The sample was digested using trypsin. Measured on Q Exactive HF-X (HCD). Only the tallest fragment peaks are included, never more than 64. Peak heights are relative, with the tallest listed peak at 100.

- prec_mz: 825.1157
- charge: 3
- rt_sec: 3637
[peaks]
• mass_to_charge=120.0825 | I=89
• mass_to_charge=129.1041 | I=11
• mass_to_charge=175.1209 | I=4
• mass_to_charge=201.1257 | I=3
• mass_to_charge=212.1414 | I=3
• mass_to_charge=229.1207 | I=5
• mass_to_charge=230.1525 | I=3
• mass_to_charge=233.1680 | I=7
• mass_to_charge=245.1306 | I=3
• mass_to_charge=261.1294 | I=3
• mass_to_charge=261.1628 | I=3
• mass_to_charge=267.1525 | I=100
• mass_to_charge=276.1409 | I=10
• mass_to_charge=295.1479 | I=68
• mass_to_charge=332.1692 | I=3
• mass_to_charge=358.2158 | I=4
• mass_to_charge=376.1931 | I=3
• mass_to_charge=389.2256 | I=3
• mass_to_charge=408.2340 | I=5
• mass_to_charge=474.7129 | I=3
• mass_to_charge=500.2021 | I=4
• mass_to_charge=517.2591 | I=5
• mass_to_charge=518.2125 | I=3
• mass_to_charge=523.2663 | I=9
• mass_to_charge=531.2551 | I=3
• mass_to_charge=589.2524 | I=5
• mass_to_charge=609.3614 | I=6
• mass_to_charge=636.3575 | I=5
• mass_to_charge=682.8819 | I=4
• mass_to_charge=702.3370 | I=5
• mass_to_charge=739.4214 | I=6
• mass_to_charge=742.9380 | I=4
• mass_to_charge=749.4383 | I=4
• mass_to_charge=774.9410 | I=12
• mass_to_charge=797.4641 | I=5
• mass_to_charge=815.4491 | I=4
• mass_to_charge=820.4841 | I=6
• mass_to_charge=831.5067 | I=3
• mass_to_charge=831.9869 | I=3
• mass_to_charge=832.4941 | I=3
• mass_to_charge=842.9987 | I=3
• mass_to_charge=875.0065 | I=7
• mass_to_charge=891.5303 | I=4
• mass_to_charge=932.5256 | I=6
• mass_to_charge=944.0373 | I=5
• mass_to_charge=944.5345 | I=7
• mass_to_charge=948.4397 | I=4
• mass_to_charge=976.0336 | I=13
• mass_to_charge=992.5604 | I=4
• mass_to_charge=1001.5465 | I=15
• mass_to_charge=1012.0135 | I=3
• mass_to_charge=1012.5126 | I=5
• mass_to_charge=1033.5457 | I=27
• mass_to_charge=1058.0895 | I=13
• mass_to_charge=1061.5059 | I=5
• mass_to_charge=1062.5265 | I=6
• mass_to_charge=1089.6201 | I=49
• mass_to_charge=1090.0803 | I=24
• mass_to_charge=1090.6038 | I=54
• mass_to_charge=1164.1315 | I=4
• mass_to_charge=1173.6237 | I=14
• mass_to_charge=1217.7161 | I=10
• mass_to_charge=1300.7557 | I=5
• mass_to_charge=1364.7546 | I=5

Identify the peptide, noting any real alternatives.
#1 FFIDSDSIALM(+15.99)KPTAALLNFSR (confidence 0.90)

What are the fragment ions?
| m/z | ion |
|---|---|
| 267.1525 | a2 |
| 120.0825 | imm F |
| 295.1479 | b2 |
| 1089.6201 | y10 |
| 1033.5457 | y19(2+) |
| 1090.0803 | y20(2+) |
| 1001.5465 | y19-64(2+) |
| 1058.0895 | y20-64(2+) |
| 976.0336 | b18(2+) |
| 774.9410 | y14(2+) |
| 1217.7161 | y11 |
| 276.1409 | internal-M(+15.99)K |
| 523.2663 | y4 |
| 233.1680 | internal-FI-28 |
| 875.0065 | y16(2+) |
| 820.4841 | y7 |
| 609.3614 | y11(2+) |
| 932.5256 | y17(2+) |
| 739.4214 | y13(2+) |
| 636.3575 | y5 |
| 229.1207 | internal-ID |
| 1364.7546 | y12 |
| 408.2340 | b3 |
| 1300.7557 | y12-64 |
| 992.5604 | y9 |
| 175.1209 | y1 |
| 749.4383 | y6 |
| 742.9380 | y14-64(2+) |
| 682.8819 | y12(2+) |
| 842.9987 | y16-64(2+) |
| 201.1257 | internal-SI |
| 261.1628 | internal-FI |
| 376.1931 | internal-FID |
| 389.2256 | internal-LM(+15.99)K |
| 332.1692 | internal-ALM(+15.99) |
| 261.1294 | internal-LM(+15.99) |
| 245.1306 | y2-17 |

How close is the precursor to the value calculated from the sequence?
The calculated m/z comes out at 825.0980, for an error of +21.4 ppm.

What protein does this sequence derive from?
D-3-phosphoglycerate dehydrogenase (KII88_03670, A0AB35FYQ2, Leuconostoc gelidum), residues 207 to 228; the same sequence is also encoded elsewhere (other genes: 2).

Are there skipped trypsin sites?
No site was missed.